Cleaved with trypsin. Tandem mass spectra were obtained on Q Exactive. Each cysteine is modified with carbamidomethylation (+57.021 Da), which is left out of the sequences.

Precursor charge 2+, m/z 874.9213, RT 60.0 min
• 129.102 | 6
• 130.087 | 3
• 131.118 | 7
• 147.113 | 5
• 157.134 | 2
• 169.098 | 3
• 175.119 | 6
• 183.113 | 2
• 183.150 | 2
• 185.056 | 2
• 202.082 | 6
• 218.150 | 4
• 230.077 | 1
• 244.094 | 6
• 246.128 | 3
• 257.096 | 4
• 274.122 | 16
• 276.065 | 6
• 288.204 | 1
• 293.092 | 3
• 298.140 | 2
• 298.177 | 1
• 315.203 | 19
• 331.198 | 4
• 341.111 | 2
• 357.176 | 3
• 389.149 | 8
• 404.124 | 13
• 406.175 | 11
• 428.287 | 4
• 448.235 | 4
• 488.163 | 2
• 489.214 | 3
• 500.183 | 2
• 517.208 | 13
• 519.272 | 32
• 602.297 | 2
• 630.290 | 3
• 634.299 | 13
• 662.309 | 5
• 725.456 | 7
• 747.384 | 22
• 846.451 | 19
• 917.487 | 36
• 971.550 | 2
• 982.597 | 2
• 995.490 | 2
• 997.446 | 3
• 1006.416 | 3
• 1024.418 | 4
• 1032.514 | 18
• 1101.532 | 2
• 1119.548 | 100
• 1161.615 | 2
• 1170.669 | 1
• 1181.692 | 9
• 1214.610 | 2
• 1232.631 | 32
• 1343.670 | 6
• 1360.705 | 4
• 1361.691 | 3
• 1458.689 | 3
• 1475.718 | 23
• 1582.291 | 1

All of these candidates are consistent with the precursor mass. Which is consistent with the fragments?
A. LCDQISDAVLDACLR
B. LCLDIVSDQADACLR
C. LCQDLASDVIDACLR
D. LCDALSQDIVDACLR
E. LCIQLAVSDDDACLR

Result: A, LCDQISDAVLDACLR.

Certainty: 99%
What each peak is: y1 (175.119), internal DQ (244.094), a2 (246.128), b2 (274.122), internal CD (276.065), y2 (288.204), internal DQI (357.176), b3 (389.149), internal CDQ (404.124), y3 (448.235), a4 (489.214), b4-NH3 (500.183), b4 (517.208), y4 (519.272), a5 (602.297), b5 (630.290), y5 (634.299), y6 (747.384), y7 (846.451), y8 (917.487), y9 (1032.514), y10-H2O (1101.532), y10 (1119.548), y11-H2O (1214.610), y11 (1232.631), y12-NH3 (1343.670), y13-NH3 (1458.689), y13 (1475.718)